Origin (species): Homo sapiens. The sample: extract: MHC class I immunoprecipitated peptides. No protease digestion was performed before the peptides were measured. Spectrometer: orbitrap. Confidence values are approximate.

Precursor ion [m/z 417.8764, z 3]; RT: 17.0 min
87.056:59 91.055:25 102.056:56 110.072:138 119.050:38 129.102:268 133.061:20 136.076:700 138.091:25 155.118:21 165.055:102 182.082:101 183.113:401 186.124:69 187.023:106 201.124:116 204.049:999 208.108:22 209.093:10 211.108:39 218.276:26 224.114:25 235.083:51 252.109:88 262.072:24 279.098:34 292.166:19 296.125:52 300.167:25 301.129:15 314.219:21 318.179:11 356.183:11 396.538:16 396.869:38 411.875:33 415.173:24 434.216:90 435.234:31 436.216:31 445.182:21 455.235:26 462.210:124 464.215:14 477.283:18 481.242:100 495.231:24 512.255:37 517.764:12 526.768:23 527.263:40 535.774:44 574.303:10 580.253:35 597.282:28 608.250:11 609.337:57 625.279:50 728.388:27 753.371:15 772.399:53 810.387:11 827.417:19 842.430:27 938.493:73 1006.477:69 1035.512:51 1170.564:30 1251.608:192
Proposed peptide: EVNHYKGKNY (secure)
PTMs: none; Elemental formula: C56H82N16O17; Calculated monoisotopic mass: 1250.6044 Da; Backbone bonds with an ion: 7 of 9; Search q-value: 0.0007; Protein match: Ethanolamine-phosphate cytidylyltransferase (PCYT2, Q99447); Measured neutral mass: 1250.607 Da; Order not shown by the fragments: E1-V2, G7-K8
Peaks accounted for: y1 182.082; y2 296.125; y4 481.242; y5 609.337; y6 772.399; y7^2+ 455.235; y8^2+ 512.255; b9^2+ 535.774; y2-17 279.098; y4-17 464.215; y8-17 1006.477; b2-18 211.108; b4-18 462.210; b5-18 625.279; b6-18 753.371; b7-18 810.387; b8-18 938.493; b9-18^2+ 526.768; b9-17^2+ 527.263; a1 102.056; a2 201.124; prec-18^3+ 411.875; prec 1251.608; int(GKN) 300.167; int(KGK) 314.219; int(NHY) 415.173; int(YKGK) 477.283; immonium N 87.056; immonium H 110.072; immonium Y 136.076